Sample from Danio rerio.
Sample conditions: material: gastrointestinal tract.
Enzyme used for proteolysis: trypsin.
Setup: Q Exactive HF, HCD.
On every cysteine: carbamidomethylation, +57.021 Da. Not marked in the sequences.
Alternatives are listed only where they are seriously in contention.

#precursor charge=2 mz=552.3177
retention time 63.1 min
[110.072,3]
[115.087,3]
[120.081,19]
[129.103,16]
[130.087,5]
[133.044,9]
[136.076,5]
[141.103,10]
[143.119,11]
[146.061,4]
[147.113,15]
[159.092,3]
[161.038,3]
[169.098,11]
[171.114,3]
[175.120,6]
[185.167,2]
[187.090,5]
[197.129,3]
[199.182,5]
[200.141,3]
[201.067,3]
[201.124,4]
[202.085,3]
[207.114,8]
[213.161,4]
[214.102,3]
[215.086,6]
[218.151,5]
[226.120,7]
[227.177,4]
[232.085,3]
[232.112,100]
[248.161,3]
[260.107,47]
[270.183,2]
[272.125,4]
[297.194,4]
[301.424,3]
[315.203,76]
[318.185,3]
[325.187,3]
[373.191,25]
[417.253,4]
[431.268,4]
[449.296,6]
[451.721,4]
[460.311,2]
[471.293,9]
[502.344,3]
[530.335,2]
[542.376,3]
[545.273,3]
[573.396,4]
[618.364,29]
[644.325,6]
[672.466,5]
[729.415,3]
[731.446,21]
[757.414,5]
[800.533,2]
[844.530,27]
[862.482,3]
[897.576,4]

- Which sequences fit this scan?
  CVLIFGVPAK - near certain

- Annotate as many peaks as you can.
  147.113 (y1); 218.151 (y2); 315.203 (y3); 471.293 (y5); 618.364 (y6); 731.446 (y7); 844.530 (y8); 260.107 (b2); 373.191 (b3); 129.103 (y1-18); 130.087 (y1-17); 200.141 (y2-18); 201.124 (y2-17); 297.194 (y3-18); 133.044 (a1); 232.112 (a2); 141.103 (internal PA-28); 169.098 (internal PA); 185.167 (internal VL-28); 197.129 (internal VP); 199.182 (internal LI-28); 213.161 (internal VL); 227.177 (internal LI); 325.187 (internal GVPA); 417.253 (internal IFGV); 431.268 (internal LIFG); 120.081 (imm. F)

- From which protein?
  Delta-aminolevulinic acid dehydratase (alad, Q568L9), residues 77 to 86.